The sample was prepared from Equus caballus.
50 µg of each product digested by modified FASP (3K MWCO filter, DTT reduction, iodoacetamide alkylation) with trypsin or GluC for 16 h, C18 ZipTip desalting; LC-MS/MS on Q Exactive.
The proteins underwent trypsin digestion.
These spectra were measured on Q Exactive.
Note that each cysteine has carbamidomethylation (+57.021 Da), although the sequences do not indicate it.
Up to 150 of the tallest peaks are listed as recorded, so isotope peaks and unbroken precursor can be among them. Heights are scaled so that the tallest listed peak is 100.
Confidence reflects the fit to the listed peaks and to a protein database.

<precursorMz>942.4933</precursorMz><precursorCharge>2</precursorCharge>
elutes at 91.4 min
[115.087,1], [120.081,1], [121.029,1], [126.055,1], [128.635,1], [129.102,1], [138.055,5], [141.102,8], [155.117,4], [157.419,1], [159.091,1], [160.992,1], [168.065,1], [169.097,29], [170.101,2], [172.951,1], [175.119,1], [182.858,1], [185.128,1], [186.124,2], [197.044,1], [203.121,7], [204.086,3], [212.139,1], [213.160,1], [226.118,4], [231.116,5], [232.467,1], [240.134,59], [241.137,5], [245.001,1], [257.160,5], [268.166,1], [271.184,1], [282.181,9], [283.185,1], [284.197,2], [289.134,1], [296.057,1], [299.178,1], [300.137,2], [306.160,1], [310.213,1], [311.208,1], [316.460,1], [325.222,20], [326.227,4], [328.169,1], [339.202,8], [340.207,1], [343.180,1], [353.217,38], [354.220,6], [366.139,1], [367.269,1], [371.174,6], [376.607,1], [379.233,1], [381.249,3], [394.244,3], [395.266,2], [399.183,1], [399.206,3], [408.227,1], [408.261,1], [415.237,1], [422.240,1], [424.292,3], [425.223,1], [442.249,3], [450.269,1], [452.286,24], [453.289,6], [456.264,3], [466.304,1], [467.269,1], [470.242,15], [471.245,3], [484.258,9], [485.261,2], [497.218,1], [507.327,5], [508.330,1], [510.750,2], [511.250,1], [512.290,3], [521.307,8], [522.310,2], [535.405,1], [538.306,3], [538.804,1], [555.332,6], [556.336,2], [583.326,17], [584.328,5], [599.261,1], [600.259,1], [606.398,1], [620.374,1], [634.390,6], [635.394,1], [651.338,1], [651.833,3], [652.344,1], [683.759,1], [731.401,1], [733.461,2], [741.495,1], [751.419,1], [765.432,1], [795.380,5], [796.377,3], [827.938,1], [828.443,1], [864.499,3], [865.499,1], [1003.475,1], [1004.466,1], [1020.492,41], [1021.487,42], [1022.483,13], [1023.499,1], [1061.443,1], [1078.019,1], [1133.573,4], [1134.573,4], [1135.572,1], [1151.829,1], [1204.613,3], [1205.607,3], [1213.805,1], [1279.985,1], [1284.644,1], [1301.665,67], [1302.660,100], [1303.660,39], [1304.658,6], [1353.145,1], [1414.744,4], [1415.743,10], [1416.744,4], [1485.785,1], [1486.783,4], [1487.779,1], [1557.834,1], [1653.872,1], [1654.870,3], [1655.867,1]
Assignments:
mz,ion
175.119,y1
203.121,a2
231.116,b2
240.134,PAA internal
241.137,PAA internal M+1
282.181,ALP internal
283.185,ALP internal M+1
300.137,MPA internal
328.169,b3
339.202,IPQ internal
340.207,IPQ internal M+1
353.217,PAAL internal
354.220,PAAL internal M+1
371.174,MPAA internal
379.233,PAIP internal
395.266,LPAI internal
399.206,b4
422.240,PQPV internal
442.249,a5
450.269,PAALP internal
470.242,b5
471.245,b5 M+1
510.750,y8^2+
511.250,y8^2+ M+1
521.307,PAALPA internal
522.310,PAALPA internal M+1
555.332,a6
556.336,a6 M+1
583.326,b6
584.328,b6 M+1
599.261,y4
600.259,y4 M+1
651.338,y11^2+
751.419,b8
795.380,y6
796.377,y6 M+1
864.499,b9
865.499,b9 M+1
1020.492,y8
1021.487,y8 M+1
1022.483,y8 M+2
1133.573,y9
1134.573,y9 M+1
1135.572,y9 M+2
1204.613,y10
1205.607,y10 M+1
1284.644,y11-NH3
1301.665,y11
1302.660,y11 M+1
1303.660,y11 M+2
1304.658,y11 M+3
1414.744,y12
1485.785,y13
1653.872,y15
Sequence: VMPAALPAIPQPVCTYR
Assignment confidence: confident
Alternative assignments: none
Mods: only the fixed ones
Elemental formula: C85H138N22O22S2
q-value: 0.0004
From protein: Lutropin/choriogonadotropin subunit beta (LHB, P08751)
Location: 64-80
Taxon: Equus caballus
Measured neutral mass: 1882.972 Da